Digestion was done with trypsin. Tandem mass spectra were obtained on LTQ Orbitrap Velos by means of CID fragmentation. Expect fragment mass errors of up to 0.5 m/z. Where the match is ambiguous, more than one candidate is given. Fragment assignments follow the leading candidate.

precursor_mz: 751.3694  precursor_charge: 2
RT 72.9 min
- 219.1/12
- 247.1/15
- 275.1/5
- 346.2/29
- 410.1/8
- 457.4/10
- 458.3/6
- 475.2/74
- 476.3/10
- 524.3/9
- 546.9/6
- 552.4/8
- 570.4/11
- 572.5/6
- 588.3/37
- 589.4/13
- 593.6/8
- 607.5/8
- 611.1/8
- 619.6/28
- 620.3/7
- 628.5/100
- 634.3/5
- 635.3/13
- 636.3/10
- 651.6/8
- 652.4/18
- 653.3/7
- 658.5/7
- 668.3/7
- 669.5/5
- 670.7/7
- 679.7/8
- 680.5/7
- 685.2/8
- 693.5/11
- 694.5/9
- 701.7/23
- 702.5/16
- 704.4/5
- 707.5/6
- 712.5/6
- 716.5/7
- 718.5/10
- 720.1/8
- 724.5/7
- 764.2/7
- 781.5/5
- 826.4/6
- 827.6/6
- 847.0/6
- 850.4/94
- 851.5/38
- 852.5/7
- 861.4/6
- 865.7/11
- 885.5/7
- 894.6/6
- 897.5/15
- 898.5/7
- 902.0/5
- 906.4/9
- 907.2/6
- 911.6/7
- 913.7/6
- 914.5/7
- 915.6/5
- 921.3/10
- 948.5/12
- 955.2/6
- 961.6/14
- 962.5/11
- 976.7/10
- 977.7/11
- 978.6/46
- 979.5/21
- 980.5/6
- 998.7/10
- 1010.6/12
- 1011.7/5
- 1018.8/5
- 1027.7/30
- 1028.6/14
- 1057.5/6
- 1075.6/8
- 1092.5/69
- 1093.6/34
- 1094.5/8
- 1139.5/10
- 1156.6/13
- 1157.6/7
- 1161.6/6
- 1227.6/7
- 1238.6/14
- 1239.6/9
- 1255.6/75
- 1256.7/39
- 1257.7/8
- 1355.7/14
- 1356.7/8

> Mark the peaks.
a2 219.1 | b2 247.1 | y2 275.1 | y3 346.2 | b3 410.1 | y4-H2O 457.4 | y4 475.2 | y4 M+1 476.3 | b4 524.3 | y9²⁺ 546.9 | y5-H2O 570.4 | y5 588.3 | y5 M+1 589.4 | y10²⁺ 628.5 | b5-H2O 634.3 | b5-NH3 635.3 | b5 652.4 | b5 M+1 653.3 | y7 850.4 | y7 M+1 851.5 | b7-NH3 897.5 | b7-NH3 M+1 898.5 | b7 914.5 | b7 M+1 915.6 | y8 978.6 | y8 M+1 979.5 | b8-NH3 1010.6 | b8-NH3 M+1 1011.7 | b8 1027.7 | b8 M+1 1028.6 | y9 1092.5 | y9 M+1 1093.6 | b9-NH3 1139.5 | b9 1156.6 | b9 M+1 1157.6 | b10 1227.6 | y10-NH3 1238.6 | y10-NH3 M+1 1239.6 | y10 1255.6 | y10 M+1 1256.7 | b11 1355.7 | b11 M+1 1356.7

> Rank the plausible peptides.
VFYNQDFLEAQK [0.99]

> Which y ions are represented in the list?
y2, y3, y4, y5, y7, y8, y9 and y10.